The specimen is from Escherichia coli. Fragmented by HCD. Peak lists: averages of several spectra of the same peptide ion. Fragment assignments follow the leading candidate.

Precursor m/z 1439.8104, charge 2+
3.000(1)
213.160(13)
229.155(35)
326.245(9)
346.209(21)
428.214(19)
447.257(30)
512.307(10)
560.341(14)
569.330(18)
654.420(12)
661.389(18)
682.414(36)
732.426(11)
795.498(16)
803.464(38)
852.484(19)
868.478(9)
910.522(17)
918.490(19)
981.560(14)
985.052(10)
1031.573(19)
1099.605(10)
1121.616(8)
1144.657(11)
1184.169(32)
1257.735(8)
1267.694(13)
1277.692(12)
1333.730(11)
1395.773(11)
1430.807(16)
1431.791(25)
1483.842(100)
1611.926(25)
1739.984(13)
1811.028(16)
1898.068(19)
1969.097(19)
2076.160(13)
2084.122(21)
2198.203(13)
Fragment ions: y4 at 346.21, y5 at 447.26, y6 at 560.34, y7 at 661.39, y8 at 732.43, y9 at 803.46, y10 at 918.49, y11 at 1031.57, y12 at 1144.66, y13 at 1257.74, y15 at 1483.84, y16 at 1611.93, y17 at 1739.98, y18 at 1811.03, y19 at 1898.07, y20 at 1969.10, y20++ at 985.05, y21 at 2084.12, y24++ at 1184.17, y27++ at 1333.73, b2 at 213.16, b3 at 326.25, b5 at 512.31, b6 at 569.33, b7 at 682.41, b8 at 795.50, b9 at 910.52, b10 at 981.56, b13 at 1267.69, b14 at 1395.77, b20 at 2076.16, b12-H2O at 1121.62, a7 at 654.42, parent-H2O++ at 1430.81
Likeliest peptide: LVLADGLIDASAQKPELIIDAATLTGAAK, 0.99
Chemical formula: C128H220N32O42 | Matched intensity: 82% | Backbone bonds with an ion: 22 of 28 | Order taken from the database: L1-V2, A4-D5, P15-E16, G26-K29